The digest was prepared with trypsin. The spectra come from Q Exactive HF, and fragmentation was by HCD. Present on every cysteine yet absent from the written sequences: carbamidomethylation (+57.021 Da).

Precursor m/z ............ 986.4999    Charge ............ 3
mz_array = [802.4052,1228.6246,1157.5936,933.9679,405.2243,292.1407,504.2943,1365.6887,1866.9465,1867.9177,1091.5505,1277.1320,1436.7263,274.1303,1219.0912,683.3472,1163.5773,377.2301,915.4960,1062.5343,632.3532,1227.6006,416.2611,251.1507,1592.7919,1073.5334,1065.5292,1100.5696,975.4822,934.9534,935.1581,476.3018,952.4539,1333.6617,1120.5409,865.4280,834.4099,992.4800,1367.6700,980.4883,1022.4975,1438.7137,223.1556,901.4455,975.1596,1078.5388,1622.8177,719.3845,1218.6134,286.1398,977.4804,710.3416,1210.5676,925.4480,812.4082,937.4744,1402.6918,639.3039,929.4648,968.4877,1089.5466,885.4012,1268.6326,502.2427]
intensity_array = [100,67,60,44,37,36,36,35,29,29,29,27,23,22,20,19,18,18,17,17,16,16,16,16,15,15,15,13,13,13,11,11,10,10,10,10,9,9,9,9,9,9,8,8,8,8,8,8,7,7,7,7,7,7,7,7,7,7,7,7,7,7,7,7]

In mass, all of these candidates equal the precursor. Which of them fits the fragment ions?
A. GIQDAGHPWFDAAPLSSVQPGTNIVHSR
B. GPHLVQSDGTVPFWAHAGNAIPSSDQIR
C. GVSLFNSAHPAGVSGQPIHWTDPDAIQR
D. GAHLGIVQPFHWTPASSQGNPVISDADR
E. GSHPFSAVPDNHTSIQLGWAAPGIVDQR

B, namely GPHLVQSDGTVPFWAHAGNAIPSSDQIR. b and y ion matches: 2 for A, 29 for B, 3 for C, 0 for D and 0 for E.

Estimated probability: 99%
Fragment assignments: [(802.4052, "y7"), (1228.6246, "y12"), (1157.5936, "y11"), (933.9679, "y17^2+"), (405.2243, "b4"), (292.1407, "b3"), (504.2943, "b5"), (1365.6887, "y13"), (1866.9465, "y17"), (1091.5505, "b11"), (1277.1320, "y24^2+"), (1436.7263, "y14"), (274.1303, "b3-18"), (1219.0912, "y23-17^2+"), (683.3472, "y13^2+"), (1163.5773, "y22^2+"), (377.2301, "a4"), (915.4960, "y8"), (1062.5343, "y20^2+"), (632.3532, "b6"), (1227.6006, "y23^2+"), (416.2611, "y3"), (251.1507, "int. HL"), (1592.7919, "b15"), (1073.5334, "b11-18"), (1100.5696, "y10"), (476.3018, "a5"), (1333.6617, "y25^2+"), (865.4280, "b16^2+"), (834.4099, "b8"), (992.4800, "b10"), (980.4883, "p-18^3+"), (223.1556, "int. HL-28"), (1078.5388, "b21^2+"), (1622.8177, "y15"), (719.3845, "b7"), (977.4804, "b19-18^2+"), (710.3416, "int. PFWAHA"), (925.4480, "y17-17^2+"), (639.3039, "int. PFWAH"), (929.4648, "b18^2+"), (502.2427, "int. PFWA")]